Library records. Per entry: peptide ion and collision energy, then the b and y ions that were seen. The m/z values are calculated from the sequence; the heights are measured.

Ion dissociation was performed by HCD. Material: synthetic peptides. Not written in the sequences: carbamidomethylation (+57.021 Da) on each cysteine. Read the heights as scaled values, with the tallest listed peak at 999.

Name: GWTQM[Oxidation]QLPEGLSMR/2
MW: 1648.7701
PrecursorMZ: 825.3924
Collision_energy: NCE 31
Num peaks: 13
175.119 70 y1
244.108 100 b2
345.156 20 b3
393.191 100 y3
563.297 110 y5
692.340 20 y6
703.842 20 y12++
789.392 999 y7
861.392 20 b7
902.476 220 y8
1030.535 150 y9
1177.570 120 y10
1305.629 10 y11

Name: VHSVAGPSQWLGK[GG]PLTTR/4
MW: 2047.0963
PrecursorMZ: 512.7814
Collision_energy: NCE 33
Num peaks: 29
175.119 50 y1
237.135 120 b2
276.167 30 y2
294.179 180 y5++
324.167 70 b3
324.677 20 b7++
368.193 30 b8++
377.214 200 y3
415.248 40 y6++
423.235 50 b4
432.222 10 b9++
490.298 110 y4
494.272 110 b5
500.301 50 y8++
525.262 20 b10++
551.294 360 b6
581.804 10 b11++
587.351 999 y5
593.341 40 y9++
610.315 10 b12++
625.336 10 b17+++
735.378 40 b8
749.412 10 y12++
829.489 30 y6
863.437 110 b9
886.510 240 y7
999.595 70 y8
1049.516 30 b10
1185.674 30 y9

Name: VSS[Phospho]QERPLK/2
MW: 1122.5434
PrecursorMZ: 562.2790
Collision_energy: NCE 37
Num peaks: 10
147.113 999 y1
187.108 260 b2
260.197 190 y2
357.250 460 y3
385.730 170 y6++
512.745 150 y8++
513.351 330 y4
642.393 619 y5
770.452 799 y6
937.450 130 y7

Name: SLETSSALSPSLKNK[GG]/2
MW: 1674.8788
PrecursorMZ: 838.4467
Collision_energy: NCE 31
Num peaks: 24
201.123 320 b2
261.156 130 y1
330.166 180 b3
375.199 190 y2
431.214 110 b4
503.294 290 y3
518.246 40 b5
605.278 30 b6
616.378 90 y4
673.867 20 y12++
676.315 80 b7
703.410 70 y5
738.389 20 y13++
789.399 50 b8
800.462 999 y6
876.431 40 b9
887.495 679 y7
1000.579 330 y8
1071.616 180 y9
1158.648 190 y10
1245.680 170 y11
1346.727 90 y12
1415.738 20 b14
1475.770 30 y13

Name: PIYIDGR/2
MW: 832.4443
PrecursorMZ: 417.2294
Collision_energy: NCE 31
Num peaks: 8
175.119 60 y1
211.144 180 b2
232.140 390 y2
347.167 80 y3
374.207 40 b3
460.251 140 y4
623.315 999 y5
736.399 310 y6

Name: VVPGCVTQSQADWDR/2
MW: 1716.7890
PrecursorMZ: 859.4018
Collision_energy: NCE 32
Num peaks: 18
175.119 400 y1
199.144 110 b2
290.146 100 y2
476.225 569 y3
591.252 190 y4
662.289 200 y5
683.296 40 y11++
711.807 20 y12++
760.333 849 y13++
790.348 180 y6
809.868 30 y14++
877.380 599 y7
1005.438 360 y8
1106.486 999 y9
1205.555 280 y10
1365.585 100 y11
1422.607 210 y12
1519.659 290 y13

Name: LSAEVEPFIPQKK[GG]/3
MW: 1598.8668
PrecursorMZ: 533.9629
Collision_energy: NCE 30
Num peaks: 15
201.123 60 b2
307.685 300 y4++
364.227 20 y5++
389.251 100 y2
401.203 40 b4
486.287 90 y7++
500.271 50 b5
517.309 40 y3
614.362 999 y4
629.314 120 b6
726.367 70 b7
727.446 60 y5
873.435 140 b8
971.567 110 y7
1100.610 20 y8

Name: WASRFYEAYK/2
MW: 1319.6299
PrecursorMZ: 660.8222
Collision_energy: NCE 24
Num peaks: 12
147.113 509 y1
258.124 30 b2
310.176 420 y2
381.213 470 y3
501.257 40 b4
506.238 160 b8++
532.264 50 y8++
587.769 40 b9++
940.431 460 b7
1011.468 999 b8
1063.521 50 y8
1174.532 879 b9